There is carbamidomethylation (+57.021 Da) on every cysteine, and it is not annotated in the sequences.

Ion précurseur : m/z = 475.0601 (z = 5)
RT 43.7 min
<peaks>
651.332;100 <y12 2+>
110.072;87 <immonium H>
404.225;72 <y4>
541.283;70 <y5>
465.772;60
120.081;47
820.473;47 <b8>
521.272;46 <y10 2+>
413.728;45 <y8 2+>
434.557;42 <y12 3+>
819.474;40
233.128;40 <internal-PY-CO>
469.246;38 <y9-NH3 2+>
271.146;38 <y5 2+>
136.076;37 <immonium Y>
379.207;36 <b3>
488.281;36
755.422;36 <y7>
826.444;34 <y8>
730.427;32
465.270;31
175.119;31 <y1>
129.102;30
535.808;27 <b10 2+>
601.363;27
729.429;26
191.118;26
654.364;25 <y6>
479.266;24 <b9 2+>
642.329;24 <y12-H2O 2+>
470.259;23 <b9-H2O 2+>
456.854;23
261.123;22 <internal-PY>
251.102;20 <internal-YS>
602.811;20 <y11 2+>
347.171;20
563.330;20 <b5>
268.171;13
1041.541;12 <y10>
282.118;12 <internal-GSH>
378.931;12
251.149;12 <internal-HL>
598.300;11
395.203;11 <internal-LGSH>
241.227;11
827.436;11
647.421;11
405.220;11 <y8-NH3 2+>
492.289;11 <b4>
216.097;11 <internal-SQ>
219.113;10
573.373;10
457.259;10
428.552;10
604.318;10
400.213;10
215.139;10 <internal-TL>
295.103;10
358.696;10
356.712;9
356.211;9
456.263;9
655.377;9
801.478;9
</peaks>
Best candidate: LQHLALGSHLPYSQATLHGTAR, probability 0.99
Mods: none; Calculated mass: 2370.2557 Da; Bonds covered: 14 of 21; Protein match: pre-mRNA splicing regulator USH1G (USH1G, Q495M9); Taxon: Homo sapiens

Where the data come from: Sample: Homo sapiens. For digestion, trypsin was used. Note that fragmentation was by HCD.